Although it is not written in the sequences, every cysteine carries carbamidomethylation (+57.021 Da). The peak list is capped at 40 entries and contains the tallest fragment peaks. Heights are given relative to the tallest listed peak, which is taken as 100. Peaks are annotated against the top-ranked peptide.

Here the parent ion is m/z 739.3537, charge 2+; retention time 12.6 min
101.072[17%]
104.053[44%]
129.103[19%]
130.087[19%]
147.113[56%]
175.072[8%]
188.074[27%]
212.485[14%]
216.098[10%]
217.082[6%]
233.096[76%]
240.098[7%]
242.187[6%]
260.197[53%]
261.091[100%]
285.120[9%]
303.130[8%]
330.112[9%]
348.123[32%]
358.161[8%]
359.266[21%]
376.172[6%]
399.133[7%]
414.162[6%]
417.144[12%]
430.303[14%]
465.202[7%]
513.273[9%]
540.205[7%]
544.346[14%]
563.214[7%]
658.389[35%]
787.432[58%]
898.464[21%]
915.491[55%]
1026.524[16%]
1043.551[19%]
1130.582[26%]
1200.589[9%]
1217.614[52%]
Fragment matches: y1 147.11; y2 260.20; y3 359.27; y4 430.30; y5 544.35; y6 658.39; y7 787.43; y8 915.49; y9 1043.55; y10 1130.58; y11 1217.61; b2 261.09; b3 348.12; b5 563.21; y1-H2O 129.10; y1-NH3 130.09; y2-H2O 242.19; y8-NH3 898.46; y9-NH3 1026.52; y9-H2O²⁺ 513.27; y11-NH3 1200.59; b3-H2O 330.11; b4-H2O 417.14; a2 233.10; int(SS) 175.07; int(SQ) 216.10; int(ES) 217.08; int(SSQ-H2O) 285.12; int(SSQ) 303.13; imm. Q 101.07; imm. M 104.05
Peptide: MESSQQENNAVIK (confidence 99%)
Chemical formula: C59H100N18O24S
Calculated mass: 1476.6879 Da
Error: +3.4 ppm
Backbone bonds with an ion: 11 of 12
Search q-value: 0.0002

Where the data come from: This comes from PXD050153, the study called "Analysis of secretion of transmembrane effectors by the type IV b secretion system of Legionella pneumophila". Organism of origin: Legionella pneumophila. The peptides result from digestion with trypsin. The spectra come from Q Exactive, and fragmentation was by HCD.